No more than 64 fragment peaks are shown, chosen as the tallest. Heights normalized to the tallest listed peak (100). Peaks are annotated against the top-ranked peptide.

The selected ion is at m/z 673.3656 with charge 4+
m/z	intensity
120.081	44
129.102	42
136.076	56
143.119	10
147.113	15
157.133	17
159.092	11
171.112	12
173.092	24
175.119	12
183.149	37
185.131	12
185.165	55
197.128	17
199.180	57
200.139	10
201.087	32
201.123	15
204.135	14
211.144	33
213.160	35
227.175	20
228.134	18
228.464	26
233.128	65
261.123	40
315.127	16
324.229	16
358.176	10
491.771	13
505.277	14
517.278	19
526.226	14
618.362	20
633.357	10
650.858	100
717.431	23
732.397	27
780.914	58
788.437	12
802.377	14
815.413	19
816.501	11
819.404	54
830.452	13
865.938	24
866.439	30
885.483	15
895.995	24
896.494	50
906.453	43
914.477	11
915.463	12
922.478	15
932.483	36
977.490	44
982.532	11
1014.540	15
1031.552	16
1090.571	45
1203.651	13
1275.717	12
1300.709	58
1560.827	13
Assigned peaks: y1-18 (129.10) | immonium Y (136.08) | y1 (147.11) | a2 (173.09) | int. PI-28 (183.15) | int. VL-28 (185.17) | int. PV (197.13) | int. IL-28 (199.18) | int. AK (200.14) | b2 (201.09) | y2 (204.14) | int. PI (211.14) | int. VL (213.16) | int. IL (227.18) | int. PY-28 (233.13) | int. PY (261.12) | b3 (315.13) | int. PIL (324.23) | int. PYP (358.18) | int. PGGPPV (505.28) | b6 (526.23) | y6 (633.36) | y13^2 (650.86) | y14^2 (732.40) | y15^2 (780.91) | b9-17 (802.38) | b9 (819.40) | y16^2 (830.45) | y9 (906.45) | b10-18 (914.48) | b10-17 (915.46) | b10 (932.48) | y10 (977.49) | b11 (1031.55) | y11 (1090.57) | y12 (1203.65) | y13 (1300.71) | y15 (1560.83)
Peptide: AENPGGPPVLVVPYPILASGETAKEGK
Probability correct: 99%
Mods: none
Formula: C122H196N30O38
Mass error: +0.2 ppm
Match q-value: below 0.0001
Organism: Homo sapiens

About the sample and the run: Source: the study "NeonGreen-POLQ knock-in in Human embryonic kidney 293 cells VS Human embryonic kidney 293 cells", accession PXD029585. The sample was taken from Homo sapiens. Conditions of this sample: strain: HEK-293T; material: nuclear extract; extract: mNeonGreen-Trap immunoprecipitation. Proteins were digested with trypsin. Instrument and fragmentation method: Orbitrap Exploris 480, HCD.